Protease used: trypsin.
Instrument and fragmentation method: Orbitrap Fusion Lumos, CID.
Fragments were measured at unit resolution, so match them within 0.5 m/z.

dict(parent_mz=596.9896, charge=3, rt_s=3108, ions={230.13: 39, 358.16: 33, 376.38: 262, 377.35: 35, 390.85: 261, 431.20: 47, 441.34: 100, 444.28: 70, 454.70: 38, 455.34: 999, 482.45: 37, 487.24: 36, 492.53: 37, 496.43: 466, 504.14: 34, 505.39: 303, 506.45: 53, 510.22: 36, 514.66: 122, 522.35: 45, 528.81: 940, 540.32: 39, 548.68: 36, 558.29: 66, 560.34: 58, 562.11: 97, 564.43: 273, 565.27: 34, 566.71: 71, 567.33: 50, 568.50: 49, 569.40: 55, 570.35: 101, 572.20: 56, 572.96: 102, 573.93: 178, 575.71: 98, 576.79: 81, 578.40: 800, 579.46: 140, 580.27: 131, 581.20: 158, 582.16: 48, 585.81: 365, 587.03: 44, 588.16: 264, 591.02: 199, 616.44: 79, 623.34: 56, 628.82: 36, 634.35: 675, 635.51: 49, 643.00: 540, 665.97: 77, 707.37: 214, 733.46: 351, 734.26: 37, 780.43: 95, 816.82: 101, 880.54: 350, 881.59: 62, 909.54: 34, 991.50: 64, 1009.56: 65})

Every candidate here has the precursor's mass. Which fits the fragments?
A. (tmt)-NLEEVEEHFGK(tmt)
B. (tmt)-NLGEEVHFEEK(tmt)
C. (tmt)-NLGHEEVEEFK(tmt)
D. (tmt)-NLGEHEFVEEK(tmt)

The answer is D, (tmt)-NLGEHEFVEEK(tmt).

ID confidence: 99%
Annotated peaks: 376.38 = y1 | 377.35 = y1 isotope | 390.85 = b5++ | 455.34 = b6++ | 496.43 = b3-H2O or y6-H2O++ | 505.39 = y2 | 506.45 = y2 isotope | 528.81 = b7++ | 573.93 = y7++ | 578.40 = b8++ | 591.02 = p-H2O+++ | 616.44 = y3-H2O | 634.35 = y3 | 635.51 = y3 isotope | 643.00 = b9++ | 707.37 = b10++ | 733.46 = y4 | 734.26 = y4 isotope | 780.43 = b5 | 880.54 = y5 | 881.59 = y5 isotope | 909.54 = b6 | 1009.56 = y6